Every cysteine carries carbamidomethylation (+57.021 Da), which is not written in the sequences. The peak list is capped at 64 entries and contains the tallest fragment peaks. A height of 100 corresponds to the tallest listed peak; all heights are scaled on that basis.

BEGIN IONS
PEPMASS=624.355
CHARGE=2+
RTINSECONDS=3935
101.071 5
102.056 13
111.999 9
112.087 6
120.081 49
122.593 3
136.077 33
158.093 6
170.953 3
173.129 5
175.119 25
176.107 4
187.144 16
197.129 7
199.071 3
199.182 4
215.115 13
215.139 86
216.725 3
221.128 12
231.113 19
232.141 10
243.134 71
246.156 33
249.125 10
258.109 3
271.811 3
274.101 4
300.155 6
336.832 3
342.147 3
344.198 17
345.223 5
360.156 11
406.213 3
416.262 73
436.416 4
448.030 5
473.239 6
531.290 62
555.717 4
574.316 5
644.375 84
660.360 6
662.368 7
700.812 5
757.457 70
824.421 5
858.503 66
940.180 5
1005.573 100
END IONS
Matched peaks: 175.119 is y1; 232.141 is y2; 345.223 is y3; 416.262 is y4; 531.290 is y5; 644.375 is y6; 757.457 is y7; 858.503 is y8; 1005.573 is y9; 243.134 is b2; 158.093 is y1-NH3; 215.115 is y2-NH3; 473.239 is b4-H2O; 215.139 is a2; 221.128 is internal-FT-CO; 231.113 is internal-FT-H2O; 249.125 is internal-FT; 300.155 is internal-IDA; 102.056 is E immonium; 112.087 is R-NH3 immonium; 120.081 is F immonium
Best candidate: LEFTLIDALGR
Match probability: 99%
Other contenders: -
Formula: C57H94N14O17 | Explained intensity: 78% | Neutral mass: 1246.695 Da | Order not shown by the fragments: L1-E2

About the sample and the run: Sample details: organism: Treponema pedis; material: cell pellet. Cleavage enzyme: trypsin. MS instrument: Q Exactive.